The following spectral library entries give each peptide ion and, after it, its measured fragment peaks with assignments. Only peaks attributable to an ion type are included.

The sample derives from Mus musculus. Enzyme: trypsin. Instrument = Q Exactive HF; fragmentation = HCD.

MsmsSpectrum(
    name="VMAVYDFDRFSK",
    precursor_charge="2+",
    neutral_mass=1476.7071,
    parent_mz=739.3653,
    peaks=[(104.053, 6, "M immonium"), (120.081, 17, "F immonium"), (129.102, 9, "y1-H2O"), (130.086, 8, "y1-NH3"), (136.076, 17, "Y immonium"), (143.118, 19, "int AV-CO"), (147.113, 14, "y1"), (171.113, 8, "int AV"), (203.121, 73, "a2"), (231.116, 85, "b2"), (234.144, 7, "y2"), (302.153, 100, "b3"), (373.226, 14, "a4"), (401.222, 9, "b4"), (537.315, 20, "y4"), (539.253, 16, "y8++"), (588.788, 11, "y9++"), (615.796, 4, "y10-NH3++"), (624.305, 19, "y10++"), (652.340, 7, "y5"), (689.825, 13, "y11++"), (799.409, 35, "y6"), (896.422, 4, "y7-H2O"), (914.434, 38, "y7"), (1059.492, 7, "y8-H2O"), (1060.480, 6, "y8-NH3"), (1077.499, 95, "y8"), (1176.567, 30, "y9"), (1230.585, 4, "y10-NH3"), (1247.605, 54, "y10"), (1378.655, 5, "y11")]
)
Chance of being right: 90%